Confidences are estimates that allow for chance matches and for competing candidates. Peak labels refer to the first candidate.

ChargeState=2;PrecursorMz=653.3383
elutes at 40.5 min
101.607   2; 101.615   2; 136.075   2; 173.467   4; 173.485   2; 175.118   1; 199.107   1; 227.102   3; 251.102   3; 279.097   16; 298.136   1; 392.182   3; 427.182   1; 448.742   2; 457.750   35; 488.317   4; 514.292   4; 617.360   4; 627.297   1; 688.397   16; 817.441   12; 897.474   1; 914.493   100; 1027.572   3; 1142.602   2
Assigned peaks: 175.118 y1 +R; 488.317 y4 +TVI; 617.360 y5 +E; 688.397 y6 +A; 817.441 y7 +E; 914.493 y8 +P; 457.750 y8++; 1027.572 y9 +I; 514.292 y9++; 1142.602 y10 +D; 279.097 b2 +YD; 392.182 b3 +I; 448.742 y8-H2O++; 251.102 a2; 199.107 internal-PE-CO; 227.102 internal-PE; 298.136 internal-PEA; 427.182 internal-PEAE; 627.297 internal-PEAETV; 136.075 immonium Y
Peptide: YDIPEAETVIR
Conf.: confident, 99%
Chemical formula: C58H92N14O20; Calculated monoisotopic mass: 1304.6612 Da; Explained intensity: 95%; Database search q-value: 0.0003; Stretches of unproven order: T8-I10

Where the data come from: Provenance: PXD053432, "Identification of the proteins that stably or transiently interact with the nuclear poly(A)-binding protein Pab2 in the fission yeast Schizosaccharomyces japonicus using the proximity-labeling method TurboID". Sample species: Schizosaccharomyces japonicus. Recorded for this sample: material: vegetative cells; genotype: Pab2-TurboID fusion; treatment: bait: Pab2-TurboID proximity labeling; extract: streptavidin enrichment of biotinylated proteins. Digestion enzyme: trypsin. MS/MS on Orbitrap Fusion, fragmentation by HCD.